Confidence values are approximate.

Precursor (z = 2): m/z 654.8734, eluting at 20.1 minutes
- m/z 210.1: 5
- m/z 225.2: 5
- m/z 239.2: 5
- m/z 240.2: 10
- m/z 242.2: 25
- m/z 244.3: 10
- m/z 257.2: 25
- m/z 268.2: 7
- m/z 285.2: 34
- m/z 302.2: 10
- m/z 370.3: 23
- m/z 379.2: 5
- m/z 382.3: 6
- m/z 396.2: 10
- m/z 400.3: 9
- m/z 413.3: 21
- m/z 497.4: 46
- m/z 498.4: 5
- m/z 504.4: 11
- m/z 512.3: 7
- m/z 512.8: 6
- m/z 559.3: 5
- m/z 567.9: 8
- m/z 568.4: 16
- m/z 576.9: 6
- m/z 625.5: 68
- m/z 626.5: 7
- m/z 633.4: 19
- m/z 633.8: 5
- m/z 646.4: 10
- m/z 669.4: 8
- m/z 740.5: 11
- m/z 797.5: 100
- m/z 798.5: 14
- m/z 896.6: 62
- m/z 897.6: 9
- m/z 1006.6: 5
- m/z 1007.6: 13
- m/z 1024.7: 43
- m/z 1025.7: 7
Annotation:
  244.3 y2
  400.3 y3
  497.4 y4
  625.5 y5
  740.5 y6
  797.5 y7
  896.6 y8
  1024.7 y9
  512.8 y9(2+)
  576.9 y10(2+)
  285.2 b2
  413.3 b3
  512.3 b4
  382.3 y3-H2O
  1006.6 y9-H2O
  1007.6 y9-NH3
  567.9 y10-H2O(2+)
  268.2 b2-NH3
  396.2 b3-NH3
  257.2 a2
  498.4 y4 M+1
  626.5 y5 M+1
  798.5 y7 M+1
  897.6 y8 M+1
  1025.7 y9 M+1
Peptide call: (+43.01)-LQQVGDKPRPK
Match probability: 75%
Measured neutral mass: 1307.732 Da

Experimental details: Digest: trypsin. Fragment ions were generated by HCD. MS2 resolution: low (0.5 m/z tolerance).